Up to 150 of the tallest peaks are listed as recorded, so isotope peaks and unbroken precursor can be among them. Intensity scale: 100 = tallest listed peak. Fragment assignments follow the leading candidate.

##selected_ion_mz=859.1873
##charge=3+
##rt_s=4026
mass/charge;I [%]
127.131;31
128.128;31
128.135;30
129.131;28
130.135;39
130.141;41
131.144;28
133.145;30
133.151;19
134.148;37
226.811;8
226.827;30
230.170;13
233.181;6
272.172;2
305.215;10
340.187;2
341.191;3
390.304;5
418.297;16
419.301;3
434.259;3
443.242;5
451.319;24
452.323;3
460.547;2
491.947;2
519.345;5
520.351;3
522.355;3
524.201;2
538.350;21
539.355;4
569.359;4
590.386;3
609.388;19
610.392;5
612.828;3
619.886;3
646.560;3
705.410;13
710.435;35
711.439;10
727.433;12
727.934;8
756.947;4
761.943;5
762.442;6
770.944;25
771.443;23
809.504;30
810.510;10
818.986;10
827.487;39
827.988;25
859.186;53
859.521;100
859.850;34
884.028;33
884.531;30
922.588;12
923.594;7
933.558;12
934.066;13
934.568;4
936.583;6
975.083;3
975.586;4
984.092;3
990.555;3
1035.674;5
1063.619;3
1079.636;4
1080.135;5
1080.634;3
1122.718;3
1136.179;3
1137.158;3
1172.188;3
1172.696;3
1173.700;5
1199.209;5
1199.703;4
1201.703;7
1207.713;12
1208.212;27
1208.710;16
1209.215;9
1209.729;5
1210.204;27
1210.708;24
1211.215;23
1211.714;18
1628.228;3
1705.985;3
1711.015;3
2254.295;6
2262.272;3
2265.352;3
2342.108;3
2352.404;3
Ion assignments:
127.131 → tag reporter
128.128 → tag reporter
128.135 → tag reporter
129.131 → tag reporter
130.135 → tag reporter
130.141 → tag reporter
131.144 → tag reporter
133.145 → tag reporter
133.151 → tag reporter
134.148 → tag reporter
305.215 → whole tag
390.304 → a1
418.297 → b1
419.301 → b1 isotope
451.319 → y1
452.323 → y1 isotope
519.345 → b2
520.351 → b2 isotope
538.350 → y2
539.355 → y2 isotope
569.359 → b5^2+
590.386 → b3
609.388 → y3
610.392 → y3 isotope
619.886 → b6^2+
705.410 → b4
710.435 → y4
711.439 → y4 isotope
727.433 → b8^2+
727.934 → b8^2+ isotope
761.943 → b9-H2O^2+
762.442 → b9-H2O^2+ isotope
770.944 → b9^2+
771.443 → b9^2+ isotope
809.504 → y5
810.510 → y5 isotope
827.487 → b10^2+
827.988 → b10^2+ isotope
859.186 → p^3+
859.521 → p^3+ isotope
859.850 → p^3+ 2nd isotope
884.028 → b11^2+
884.531 → b11^2+ isotope
922.588 → y6
923.594 → y6 isotope
933.558 → b12^2+
934.066 → b12^2+ isotope
934.568 → b12^2+ 2nd isotope
975.083 → b13-H2O^2+
975.586 → b13-H2O^2+ isotope
984.092 → b13^2+
1035.674 → y7
1079.636 → y15^2+
1080.135 → y15^2+ isotope
1080.634 → y15^2+ 2nd isotope
Top candidate: (+304.21)-ITADK(+304.21)TTNSLIVTASK(+304.21)
Conf.: very high, 99%
Elemental formula: C95[13C]21H202N22[15N]6O35
Theoretical neutral mass: 2574.5414 Da
Precursor mass error: -0.5 ppm
Bond coverage: 14 of 15
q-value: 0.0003
Source protein: General secretion pathway protein D (gspD, Q6MMM9)
Protein's organism: Bdellovibrio bacteriovorus

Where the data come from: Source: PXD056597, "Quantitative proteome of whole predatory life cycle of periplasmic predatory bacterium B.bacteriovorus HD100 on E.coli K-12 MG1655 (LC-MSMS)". Organism: Bdellovibrio bacteriovorus HD100. Recorded for this sample: strain: HD100 and K-12 MG1655; material: cell pellet; genotype: wild type; medium: Ca/HEPES buffer. Protease: trypsin. Run on Orbitrap Fusion Lumos.